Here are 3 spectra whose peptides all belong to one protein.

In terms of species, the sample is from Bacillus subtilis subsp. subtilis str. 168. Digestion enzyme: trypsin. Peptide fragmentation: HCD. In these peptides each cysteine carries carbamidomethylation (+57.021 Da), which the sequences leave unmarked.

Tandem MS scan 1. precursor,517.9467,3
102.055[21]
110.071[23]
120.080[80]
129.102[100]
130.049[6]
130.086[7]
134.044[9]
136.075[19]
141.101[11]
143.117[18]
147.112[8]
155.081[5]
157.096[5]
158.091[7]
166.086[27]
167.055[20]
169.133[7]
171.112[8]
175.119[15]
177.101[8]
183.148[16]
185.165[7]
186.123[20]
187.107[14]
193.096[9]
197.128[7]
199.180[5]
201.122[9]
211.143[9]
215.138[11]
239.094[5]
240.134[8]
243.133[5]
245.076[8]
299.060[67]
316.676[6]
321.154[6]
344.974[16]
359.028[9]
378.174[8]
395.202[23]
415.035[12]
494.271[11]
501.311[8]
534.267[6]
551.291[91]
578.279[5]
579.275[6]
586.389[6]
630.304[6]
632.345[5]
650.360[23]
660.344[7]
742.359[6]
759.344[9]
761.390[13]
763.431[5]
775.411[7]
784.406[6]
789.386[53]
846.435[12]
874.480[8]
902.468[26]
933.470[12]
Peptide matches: {"GFERGLELVGVGYR": "almost certain"}
Labelled peaks: 175.119 = y1; 395.202 = y3; 494.271 = y4; 551.291 = y5; 650.360 = y6; 660.344 = b6; 789.386 = b7; 902.468 = b8; 158.091 = y1-NH3; 321.154 = y2-NH3; 378.174 = y3-NH3; 534.267 = y5-NH3; 874.480 = y8-H2O; 177.101 = a2; 632.345 = a6; 761.390 = a7; 102.055 = imm(E); 120.080 = imm(F); 136.075 = imm(Y)

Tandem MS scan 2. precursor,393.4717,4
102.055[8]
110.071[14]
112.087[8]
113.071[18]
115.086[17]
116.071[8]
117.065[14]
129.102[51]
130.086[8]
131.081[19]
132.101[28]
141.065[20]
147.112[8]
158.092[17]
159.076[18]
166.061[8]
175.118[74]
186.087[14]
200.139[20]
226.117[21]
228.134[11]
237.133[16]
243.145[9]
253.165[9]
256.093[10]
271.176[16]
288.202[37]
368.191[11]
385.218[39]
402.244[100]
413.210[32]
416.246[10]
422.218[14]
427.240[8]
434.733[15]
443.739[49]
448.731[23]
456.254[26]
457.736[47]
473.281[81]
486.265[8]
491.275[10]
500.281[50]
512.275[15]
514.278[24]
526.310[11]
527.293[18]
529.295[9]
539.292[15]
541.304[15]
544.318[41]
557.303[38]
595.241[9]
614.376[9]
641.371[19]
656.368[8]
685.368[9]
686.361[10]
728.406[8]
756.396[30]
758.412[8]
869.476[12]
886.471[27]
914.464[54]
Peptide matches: {"GTDKERVGAIAANIR": "almost certain"}
Labelled peaks: 175.118 = y1; 288.202 = y2; 402.244 = y3; 473.281 = y4; 544.318 = y5; 159.076 = b2; 422.218 = b8(2+); 914.464 = b9; 457.736 = b9(2+); 514.278 = b10(2+); 158.092 = y1-NH3; 271.176 = y2-NH3; 385.218 = y3-NH3; 456.254 = y4-NH3; 527.293 = y5-NH3; 141.065 = b2-H2O; 256.093 = b3-H2O; 413.210 = b8-H2O(2+); 448.731 = b9-H2O(2+); 131.081 = a2; 886.471 = a9; 186.087 = int(AN); 200.139 = int(NI-CO); 228.134 = int(NI); 102.055 = imm(E); 112.087 = imm(R-NH3)

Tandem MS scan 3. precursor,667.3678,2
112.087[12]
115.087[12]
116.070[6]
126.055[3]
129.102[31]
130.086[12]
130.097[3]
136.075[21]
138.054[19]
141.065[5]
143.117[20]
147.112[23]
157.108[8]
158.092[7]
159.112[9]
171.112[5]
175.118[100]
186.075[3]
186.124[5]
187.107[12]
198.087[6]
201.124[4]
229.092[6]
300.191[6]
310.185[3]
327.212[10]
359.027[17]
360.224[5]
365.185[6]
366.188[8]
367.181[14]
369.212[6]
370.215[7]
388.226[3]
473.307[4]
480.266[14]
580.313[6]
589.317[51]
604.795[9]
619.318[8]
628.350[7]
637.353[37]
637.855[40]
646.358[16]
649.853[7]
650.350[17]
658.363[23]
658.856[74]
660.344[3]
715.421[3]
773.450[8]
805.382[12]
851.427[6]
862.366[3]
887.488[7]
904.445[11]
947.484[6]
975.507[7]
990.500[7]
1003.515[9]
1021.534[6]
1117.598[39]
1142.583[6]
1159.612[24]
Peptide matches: {"GIRYEGEVVRR": "almost certain"}
Labelled peaks: 175.118 = y1; 715.421 = y6; 171.112 = b2; 327.212 = b3; 619.318 = b5; 805.382 = b7; 904.445 = b8; 1003.515 = b9; 1159.612 = b10; 580.313 = b10(2+); 157.108 = y1-H2O; 158.092 = y1-NH3; 990.500 = y8-NH3; 310.185 = b3-NH3; 1142.583 = b10-NH3; 143.117 = a2; 658.363 = parent-H2O(2+); 658.856 = parent-NH3(2+); 112.087 = imm(R-NH3); 136.075 = imm(Y)

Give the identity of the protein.
Large ribosomal subunit protein uL6 (rplF, P46898).

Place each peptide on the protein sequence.
GFERGLELVGVGYR (83-96), GTDKERVGAIAANIR (136-150), GIRYEGEVVRR (162-172).

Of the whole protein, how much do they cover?
Residue count: 40 covered of 179 total (22%).